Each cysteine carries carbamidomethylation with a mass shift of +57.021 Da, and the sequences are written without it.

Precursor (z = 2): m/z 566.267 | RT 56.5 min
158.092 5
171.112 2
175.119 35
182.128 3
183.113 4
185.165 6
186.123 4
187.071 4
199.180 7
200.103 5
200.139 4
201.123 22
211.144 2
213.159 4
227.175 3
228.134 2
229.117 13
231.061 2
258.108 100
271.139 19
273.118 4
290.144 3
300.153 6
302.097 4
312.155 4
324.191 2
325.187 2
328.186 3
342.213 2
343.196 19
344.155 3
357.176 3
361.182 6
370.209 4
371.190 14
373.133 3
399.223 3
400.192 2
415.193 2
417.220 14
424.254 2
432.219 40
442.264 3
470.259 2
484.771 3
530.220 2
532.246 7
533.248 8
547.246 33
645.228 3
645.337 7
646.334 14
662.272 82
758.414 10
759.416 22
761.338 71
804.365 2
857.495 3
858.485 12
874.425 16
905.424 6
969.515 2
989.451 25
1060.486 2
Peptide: AADLVDDAADR [very strong, 99%]
Modified residues: none
Chemical formula: C45H74N14O20
Monoisotopic mass: 1130.5204 Da
Share of listed intensity explained: 74%
Bonds covered: 10 of 10
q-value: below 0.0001
Taxon: Ruegeria pomeroyi
Stretches of unproven order: none
Assignments:
ion	m/z
b3+	258.108
y6+	662.272
y7+	761.338
y4+	432.219
y1+	175.119
y5+	547.246
y9+	989.451
DL-CO internal	201.123
a4+	343.196
y8+	874.425
b4+	371.190
DL internal	229.117
y3+	361.182
ADL internal	300.153
LV-CO internal	185.165
y1-NH3+	158.092
y2-NH3+	273.118
AD internal	187.071
DDA internal	302.097
LV internal	213.159
a5+	442.264
ADLV internal	399.223
y3-NH3+	344.155
DLV internal	328.186
DDAA internal	373.133
y2+	290.144
y5-NH3+	530.220
DD internal	231.061
b5+	470.259
y4-NH3+	415.193
y10+	1060.486

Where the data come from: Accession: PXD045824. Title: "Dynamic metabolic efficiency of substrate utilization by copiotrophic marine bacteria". Species in the dataset: Alteromonas macleodii and Ruegeria pomeroyi DSS-3. Conditions of this sample: strain: DSS-3; material: cells; medium: acetate. Protease used: trypsin. Acquisition instrument: Orbitrap Fusion.